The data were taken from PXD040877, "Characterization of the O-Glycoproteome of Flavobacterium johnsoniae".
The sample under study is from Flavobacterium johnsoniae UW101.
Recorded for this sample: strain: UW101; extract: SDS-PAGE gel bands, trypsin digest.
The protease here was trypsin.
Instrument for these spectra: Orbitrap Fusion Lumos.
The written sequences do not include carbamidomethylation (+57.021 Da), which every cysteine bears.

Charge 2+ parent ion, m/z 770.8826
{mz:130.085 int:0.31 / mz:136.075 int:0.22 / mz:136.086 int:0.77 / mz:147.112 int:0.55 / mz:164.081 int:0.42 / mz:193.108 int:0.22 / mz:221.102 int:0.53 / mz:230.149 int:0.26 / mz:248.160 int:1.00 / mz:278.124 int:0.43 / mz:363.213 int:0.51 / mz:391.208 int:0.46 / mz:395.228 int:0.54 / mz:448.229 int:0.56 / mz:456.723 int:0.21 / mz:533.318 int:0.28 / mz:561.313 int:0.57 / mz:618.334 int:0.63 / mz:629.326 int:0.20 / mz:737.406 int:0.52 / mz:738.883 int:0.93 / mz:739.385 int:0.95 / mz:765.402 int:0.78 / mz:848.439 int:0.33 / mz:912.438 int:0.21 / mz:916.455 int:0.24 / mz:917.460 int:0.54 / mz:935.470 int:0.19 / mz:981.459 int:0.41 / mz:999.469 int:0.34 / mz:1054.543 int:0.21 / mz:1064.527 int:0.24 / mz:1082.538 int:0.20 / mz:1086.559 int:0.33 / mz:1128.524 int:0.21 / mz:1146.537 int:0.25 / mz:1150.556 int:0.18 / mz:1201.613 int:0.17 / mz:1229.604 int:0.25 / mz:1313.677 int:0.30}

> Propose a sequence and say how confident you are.
(+26.02)-HGGLGLGFM(+15.99)SFFTK
Match confidence: good, 85%

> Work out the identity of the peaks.
130.085 (y1-NH3); 136.086 (a1); 147.112 (y1); 164.081 (b1); 193.108 (a2); 221.102 (b2); 230.149 (y2-H2O); 248.160 (y2); 278.124 (b3); 363.213 (a4); 391.208 (b4); 395.228 (y3); 448.229 (b5); 456.723 (b9(2+)); 533.318 (a6); 561.313 (b6); 618.334 (b7); 629.326 (y5); 737.406 (a8); 738.883 (precursor-CH4SO(2+)); 739.385 (precursor-CH4SO(2+) iso1); 765.402 (b8); 848.439 (b9-CH4SO); 912.438 (b9); 916.455 (y8-CH4SO); 935.470 (b10-CH4SO); 981.459 (b10-H2O); 999.469 (b10); 1082.538 (b11-CH4SO); 1086.559 (y10-CH4SO); 1128.524 (b11-H2O); 1146.537 (b11); 1150.556 (y10); 1229.604 (b12-CH4SO); 1313.677 (y13-CH4SO)

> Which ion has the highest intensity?
The ion observed at m/z 248.160 is y2. It represents the last 2 residues (TK), charge 1+.

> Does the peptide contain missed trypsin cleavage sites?
Zero.